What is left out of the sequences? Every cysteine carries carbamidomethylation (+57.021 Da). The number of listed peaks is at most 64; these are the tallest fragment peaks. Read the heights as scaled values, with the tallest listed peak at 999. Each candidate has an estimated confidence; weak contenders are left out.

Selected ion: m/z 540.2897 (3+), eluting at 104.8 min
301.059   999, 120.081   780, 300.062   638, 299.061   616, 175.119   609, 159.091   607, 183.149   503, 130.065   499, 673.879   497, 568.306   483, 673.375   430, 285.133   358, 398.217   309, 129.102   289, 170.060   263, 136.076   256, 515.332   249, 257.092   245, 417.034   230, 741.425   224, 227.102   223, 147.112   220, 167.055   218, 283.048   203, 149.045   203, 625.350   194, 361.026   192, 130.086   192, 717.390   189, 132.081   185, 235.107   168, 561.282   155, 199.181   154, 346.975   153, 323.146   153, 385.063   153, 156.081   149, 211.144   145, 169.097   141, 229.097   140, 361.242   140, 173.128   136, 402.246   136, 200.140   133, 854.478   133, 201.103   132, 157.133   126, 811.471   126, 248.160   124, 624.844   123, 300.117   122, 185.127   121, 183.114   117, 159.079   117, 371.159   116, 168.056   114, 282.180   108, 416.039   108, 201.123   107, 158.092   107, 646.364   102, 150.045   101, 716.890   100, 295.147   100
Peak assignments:
y1: 175.119
W immonium: 159.091
y12(2+) 13C: 673.879
y10(2+): 568.306
y12(2+): 673.375
y4: 515.332
y3: 402.246
y11(2+): 624.844
y1-NH3: 158.092
y13(2+): 716.890
Call: WSPIASTLPELVQR with a sodium ion in place of a proton (+21.982 Da) (unlocalised), probability 0.90
Protein match: Dynactin subunit 2 (DCTN2, Q13561)
Protein positions: 319-332
Organism: Homo sapiens
Observed mass: 1617.847 Da

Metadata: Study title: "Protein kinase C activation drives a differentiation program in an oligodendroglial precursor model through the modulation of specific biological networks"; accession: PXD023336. The analysed material came from Homo sapiens. The study examines how protein kinase C stimulation by phorbol ester (PMA) drives differentiation of the MO3.13 human oligodendroglial cell line, using label-free shotgun proteomics. Only untreated control runs are present in this set. Sample conditions: strain: MO3.13 oligodendroglial cell line; material: cells; treatment: untreated control; medium: DMEM high glucose with 10% FBS. Cleaved with trypsin. Acquisition details: instrument Q Exactive, fragmentation HCD.